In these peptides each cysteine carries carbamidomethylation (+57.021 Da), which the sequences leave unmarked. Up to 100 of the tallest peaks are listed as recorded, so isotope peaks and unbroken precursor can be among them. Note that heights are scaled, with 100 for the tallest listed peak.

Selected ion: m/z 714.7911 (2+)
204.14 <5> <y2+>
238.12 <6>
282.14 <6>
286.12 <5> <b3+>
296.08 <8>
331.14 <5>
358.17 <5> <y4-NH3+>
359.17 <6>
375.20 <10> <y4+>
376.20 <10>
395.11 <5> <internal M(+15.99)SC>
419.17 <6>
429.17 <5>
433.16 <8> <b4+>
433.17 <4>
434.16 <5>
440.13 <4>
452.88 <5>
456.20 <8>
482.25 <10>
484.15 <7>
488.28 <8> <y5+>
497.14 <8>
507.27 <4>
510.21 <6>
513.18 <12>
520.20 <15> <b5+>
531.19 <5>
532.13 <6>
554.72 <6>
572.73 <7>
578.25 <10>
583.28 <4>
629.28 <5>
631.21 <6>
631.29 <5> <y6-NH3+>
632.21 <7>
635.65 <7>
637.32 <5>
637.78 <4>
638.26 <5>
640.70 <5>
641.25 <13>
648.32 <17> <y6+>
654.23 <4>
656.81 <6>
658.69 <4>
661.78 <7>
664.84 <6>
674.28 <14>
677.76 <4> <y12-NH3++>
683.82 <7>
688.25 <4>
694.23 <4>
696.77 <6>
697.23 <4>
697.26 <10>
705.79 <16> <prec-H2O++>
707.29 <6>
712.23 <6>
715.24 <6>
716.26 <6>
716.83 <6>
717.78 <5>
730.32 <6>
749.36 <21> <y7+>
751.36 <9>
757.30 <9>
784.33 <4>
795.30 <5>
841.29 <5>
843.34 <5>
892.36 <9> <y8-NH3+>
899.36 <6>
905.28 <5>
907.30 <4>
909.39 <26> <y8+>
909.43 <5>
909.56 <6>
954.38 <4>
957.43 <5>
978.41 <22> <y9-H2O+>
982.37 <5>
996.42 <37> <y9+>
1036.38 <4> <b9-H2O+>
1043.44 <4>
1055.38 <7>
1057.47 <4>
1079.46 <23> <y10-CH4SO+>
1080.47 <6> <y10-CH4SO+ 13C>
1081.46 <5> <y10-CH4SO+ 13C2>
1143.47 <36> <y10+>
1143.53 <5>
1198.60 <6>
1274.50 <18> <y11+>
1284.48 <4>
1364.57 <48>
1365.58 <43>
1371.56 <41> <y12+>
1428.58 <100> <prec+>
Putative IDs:
- GPMM(+15.99)SCTCLGNGK 99%
Molecular formula: C54H93N17O20S4
Calculated monoisotopic mass: 1427.5666 Da
Precursor mass error: +0.8 ppm
Share of listed intensity explained: 46%
Observed mass: 1427.568 Da
Stretches of unproven order: G10-N11, G12-K13

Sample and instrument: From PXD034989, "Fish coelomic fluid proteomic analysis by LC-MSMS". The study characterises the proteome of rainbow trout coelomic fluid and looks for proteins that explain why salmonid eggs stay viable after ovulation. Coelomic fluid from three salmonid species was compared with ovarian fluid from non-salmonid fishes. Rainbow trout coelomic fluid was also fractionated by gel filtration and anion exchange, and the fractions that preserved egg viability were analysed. Whole fluids stacked on NuPAGE gel and in-gel trypsin digested; HPLC fractions digested in solution. nanoLC on Aurora C18 column with 120 min (fluids) or 40 min (fractions) gradient, timsTOF Pro PASEF DDA. Enzymatic digestion was performed using trypsin. The instrument was timsTOF Pro.